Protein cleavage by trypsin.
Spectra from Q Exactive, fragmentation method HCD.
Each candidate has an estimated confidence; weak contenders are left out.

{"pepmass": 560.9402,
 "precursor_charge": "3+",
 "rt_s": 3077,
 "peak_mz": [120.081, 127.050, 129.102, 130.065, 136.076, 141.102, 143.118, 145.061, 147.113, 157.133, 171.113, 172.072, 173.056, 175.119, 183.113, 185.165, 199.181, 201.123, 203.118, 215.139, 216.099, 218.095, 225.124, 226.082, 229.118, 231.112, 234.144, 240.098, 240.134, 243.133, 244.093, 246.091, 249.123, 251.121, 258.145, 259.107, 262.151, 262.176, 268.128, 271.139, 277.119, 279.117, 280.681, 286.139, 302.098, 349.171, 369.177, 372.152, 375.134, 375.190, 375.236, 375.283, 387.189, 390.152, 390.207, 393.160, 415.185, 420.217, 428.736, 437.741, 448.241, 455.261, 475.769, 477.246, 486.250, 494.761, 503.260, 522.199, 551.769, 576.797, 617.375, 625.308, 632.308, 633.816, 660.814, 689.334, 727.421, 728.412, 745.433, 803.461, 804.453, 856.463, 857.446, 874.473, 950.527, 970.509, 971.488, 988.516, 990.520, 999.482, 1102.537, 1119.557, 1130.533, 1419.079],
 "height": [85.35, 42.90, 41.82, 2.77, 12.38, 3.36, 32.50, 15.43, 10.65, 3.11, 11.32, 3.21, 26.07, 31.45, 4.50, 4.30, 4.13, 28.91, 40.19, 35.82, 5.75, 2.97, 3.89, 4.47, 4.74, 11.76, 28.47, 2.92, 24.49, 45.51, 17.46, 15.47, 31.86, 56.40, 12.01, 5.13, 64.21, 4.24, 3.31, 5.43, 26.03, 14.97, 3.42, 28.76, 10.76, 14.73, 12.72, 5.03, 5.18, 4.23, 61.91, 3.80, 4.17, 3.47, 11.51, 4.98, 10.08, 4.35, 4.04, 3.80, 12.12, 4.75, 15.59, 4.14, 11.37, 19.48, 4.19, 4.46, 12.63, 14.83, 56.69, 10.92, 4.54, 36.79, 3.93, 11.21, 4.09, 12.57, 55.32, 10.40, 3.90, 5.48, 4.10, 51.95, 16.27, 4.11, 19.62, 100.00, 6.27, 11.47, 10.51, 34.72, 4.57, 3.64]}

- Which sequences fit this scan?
  1. GDLEFMNEQK(gg)LSR, probability 0.99

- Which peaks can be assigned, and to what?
  120.081 is immonium F | 145.061 is a2 | 173.056 is b2 | 175.119 is y1 | 183.113 is int LS-H2O | 201.123 is int LS | 215.139 is int LE-CO | 216.099 is int NE-CO | 218.095 is int MN-CO | 225.124 is int LE-H2O | 226.082 is int NE-H2O | 229.118 is int DL | 243.133 is int LE | 244.093 is int NE | 246.091 is int MN | 249.123 is int EF-CO | 251.121 is int FM-CO | 258.145 is a3 | 259.107 is int EF-H2O | 262.151 is y2 | 268.128 is b3-H2O | 277.119 is int EF | 279.117 is int FM | 286.139 is b3 | 372.152 is int NEQ | 375.134 is int MNE | 375.236 is y3 | 387.189 is a4 | 393.160 is int FMN | 415.185 is b4 | 428.736 is y6-H2O 2+ | 437.741 is y6 2+ | 486.250 is y7-NH3 2+ | 494.761 is y7 2+ | 522.199 is int EFMN | 551.769 is y8-NH3 2+ | 617.375 is y4 | 625.308 is y9-NH3 2+ | 633.816 is y9 2+ | 689.334 is y10-H2O 2+ | 727.421 is y5-H2O | 728.412 is y5-NH3 | 745.433 is y5 | 856.463 is y6-H2O | 857.446 is y6-NH3 | 874.473 is y6 | 970.509 is y7-H2O | 971.488 is y7-NH3 | 988.516 is y7 | 1102.537 is y8-NH3 | 1119.557 is y8

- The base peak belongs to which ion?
  It is y7 at m/z 988.516: the last 7 residues (NEQKLSR), charge 1+.

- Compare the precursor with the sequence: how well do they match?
  The mass error is +3.0 ppm, as the calculated m/z is 560.9385.